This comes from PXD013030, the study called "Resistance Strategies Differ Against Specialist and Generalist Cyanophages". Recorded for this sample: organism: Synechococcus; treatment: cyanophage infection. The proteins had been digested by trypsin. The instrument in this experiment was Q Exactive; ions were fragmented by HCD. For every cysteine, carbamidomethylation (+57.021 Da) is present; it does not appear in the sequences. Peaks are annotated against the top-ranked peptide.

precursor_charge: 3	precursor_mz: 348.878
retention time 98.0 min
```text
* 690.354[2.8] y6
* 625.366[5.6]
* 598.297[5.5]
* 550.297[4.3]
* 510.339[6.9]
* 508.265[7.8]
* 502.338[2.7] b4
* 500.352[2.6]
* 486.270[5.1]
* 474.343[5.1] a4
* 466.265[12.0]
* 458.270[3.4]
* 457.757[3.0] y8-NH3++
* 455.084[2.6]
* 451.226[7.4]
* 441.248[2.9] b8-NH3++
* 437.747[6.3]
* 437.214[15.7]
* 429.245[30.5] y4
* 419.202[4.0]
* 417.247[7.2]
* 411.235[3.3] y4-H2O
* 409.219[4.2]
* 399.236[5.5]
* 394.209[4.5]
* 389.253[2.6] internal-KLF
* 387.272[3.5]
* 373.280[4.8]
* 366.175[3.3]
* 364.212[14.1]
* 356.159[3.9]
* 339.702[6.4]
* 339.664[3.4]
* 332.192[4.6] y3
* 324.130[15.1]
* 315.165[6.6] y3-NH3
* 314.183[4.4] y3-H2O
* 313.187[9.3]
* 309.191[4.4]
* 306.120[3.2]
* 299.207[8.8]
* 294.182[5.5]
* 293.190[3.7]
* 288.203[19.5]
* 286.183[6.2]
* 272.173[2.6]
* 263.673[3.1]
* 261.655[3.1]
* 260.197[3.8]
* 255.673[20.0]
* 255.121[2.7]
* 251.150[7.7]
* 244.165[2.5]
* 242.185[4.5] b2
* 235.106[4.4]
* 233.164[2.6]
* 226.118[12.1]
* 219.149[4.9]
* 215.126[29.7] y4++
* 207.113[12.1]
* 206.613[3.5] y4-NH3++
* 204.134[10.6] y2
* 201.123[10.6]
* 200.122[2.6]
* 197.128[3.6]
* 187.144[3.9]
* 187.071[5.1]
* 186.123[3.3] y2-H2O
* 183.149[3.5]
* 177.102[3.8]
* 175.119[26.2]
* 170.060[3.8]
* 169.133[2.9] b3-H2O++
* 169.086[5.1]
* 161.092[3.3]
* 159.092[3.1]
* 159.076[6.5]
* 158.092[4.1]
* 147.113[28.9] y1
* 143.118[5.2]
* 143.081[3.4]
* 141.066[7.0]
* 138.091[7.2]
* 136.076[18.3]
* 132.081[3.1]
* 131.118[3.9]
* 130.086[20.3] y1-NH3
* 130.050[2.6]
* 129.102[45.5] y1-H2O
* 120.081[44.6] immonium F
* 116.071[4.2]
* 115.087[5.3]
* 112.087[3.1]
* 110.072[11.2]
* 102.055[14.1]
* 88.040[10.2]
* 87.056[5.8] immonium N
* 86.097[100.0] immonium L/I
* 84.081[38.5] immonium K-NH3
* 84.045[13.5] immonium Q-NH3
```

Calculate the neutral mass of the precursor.
The value is 1043.612 Da, the product of (m/z − 1.00728) and 3.

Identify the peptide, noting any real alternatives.
IKLFNPQGK
How sure: high

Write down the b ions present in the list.
b2 and b4.

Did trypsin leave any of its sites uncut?
1, namely after K2.

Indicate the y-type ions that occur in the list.
y1, y2, y3, y4 and y6.

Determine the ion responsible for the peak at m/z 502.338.
m/z 502.338 is identified as b4, representing the first 4 residues (IKLF), charge 1+.